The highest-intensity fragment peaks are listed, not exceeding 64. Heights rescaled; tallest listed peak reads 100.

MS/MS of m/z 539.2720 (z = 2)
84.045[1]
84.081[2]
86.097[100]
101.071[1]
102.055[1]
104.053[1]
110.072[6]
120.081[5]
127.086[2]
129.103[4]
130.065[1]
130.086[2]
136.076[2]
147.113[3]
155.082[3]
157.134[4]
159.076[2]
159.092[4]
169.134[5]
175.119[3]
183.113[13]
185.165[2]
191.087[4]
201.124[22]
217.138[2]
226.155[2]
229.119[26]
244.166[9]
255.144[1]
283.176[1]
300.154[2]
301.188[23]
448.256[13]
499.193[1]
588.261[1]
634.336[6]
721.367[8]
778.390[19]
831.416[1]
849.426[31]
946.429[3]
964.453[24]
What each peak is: 84.081 = imm. K-NH3; 86.097 = imm. L/I; 120.081 = imm. F; 127.086 = internal GP-CO; 129.103 = y_1-H2O; 130.086 = y_1-NH3; 147.113 = y_1; 155.082 = internal GP; 159.092 = imm. W; 201.124 = a_2; 226.155 = y_2-H2O; 229.119 = b_2; 244.166 = y_2; 283.176 = y_3-H2O; 300.154 = b_3; 301.188 = y_3; 448.256 = y_4; 634.336 = y_5; 721.367 = y_6; 778.390 = y_7; 831.416 = y_8-H2O; 849.426 = y_8; 964.453 = y_9
Proposed sequence: LDAGSWFGPK
How sure: confident, 99%
Calculated monoisotopic mass: 1076.5291 Da | Precursor error: +0.3 ppm | Explained intensity: 85% | Source protein: Glycerophosphoryl diester phosphodiesterase (ugpQ4, A0ABY3ZA53) | Location: 115-124 | Stretches of unproven order: none

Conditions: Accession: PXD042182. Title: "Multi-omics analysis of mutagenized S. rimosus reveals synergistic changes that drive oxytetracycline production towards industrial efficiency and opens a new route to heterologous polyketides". Species sampled: Streptomyces rimosus subsp. rimosus. Sample details: material: cells. Digestion was done with trypsin. The instrument in this experiment was Q Exactive HF. Multiply charged fragments may be listed at their singly charged m/z, since the data were charge-deconvoluted.